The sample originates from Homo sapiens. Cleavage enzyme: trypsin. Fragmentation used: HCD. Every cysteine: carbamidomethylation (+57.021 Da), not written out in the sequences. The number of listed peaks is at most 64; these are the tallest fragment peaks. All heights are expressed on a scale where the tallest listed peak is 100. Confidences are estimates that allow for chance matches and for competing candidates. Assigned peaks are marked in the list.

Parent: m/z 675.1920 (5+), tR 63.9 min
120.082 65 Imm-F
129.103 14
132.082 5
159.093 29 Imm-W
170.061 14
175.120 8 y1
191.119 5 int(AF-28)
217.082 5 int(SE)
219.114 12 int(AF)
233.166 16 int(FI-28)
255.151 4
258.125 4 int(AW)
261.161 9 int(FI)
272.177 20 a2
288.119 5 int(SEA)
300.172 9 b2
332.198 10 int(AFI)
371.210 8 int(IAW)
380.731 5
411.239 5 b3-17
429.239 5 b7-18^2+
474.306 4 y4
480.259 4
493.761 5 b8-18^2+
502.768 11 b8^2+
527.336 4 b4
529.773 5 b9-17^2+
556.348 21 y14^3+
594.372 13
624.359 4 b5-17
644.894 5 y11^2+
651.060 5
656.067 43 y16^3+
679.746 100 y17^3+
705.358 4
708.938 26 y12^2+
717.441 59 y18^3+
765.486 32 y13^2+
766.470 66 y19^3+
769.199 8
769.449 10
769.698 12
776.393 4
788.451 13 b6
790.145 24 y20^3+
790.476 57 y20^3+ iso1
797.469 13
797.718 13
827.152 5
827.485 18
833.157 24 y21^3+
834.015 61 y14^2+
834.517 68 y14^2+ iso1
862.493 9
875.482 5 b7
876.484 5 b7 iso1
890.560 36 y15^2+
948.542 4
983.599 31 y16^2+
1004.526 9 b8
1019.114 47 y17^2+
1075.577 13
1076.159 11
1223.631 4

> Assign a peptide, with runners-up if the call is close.
1. WLKVNFSEAFIAWIHIKALRVFVESVLR (99%)

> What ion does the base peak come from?
The annotation at m/z 679.746 is y17^3+, which stands for the last 17 residues (AWIHIKALRVFVESVLR), charge 3+.

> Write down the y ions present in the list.
y1, y4, y11, y12, y13, y14, y15, y16, y17, y18, y19, y20 and y21.

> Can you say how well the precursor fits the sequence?
m/z calculated: 675.1887. Resulting error: +4.9 ppm.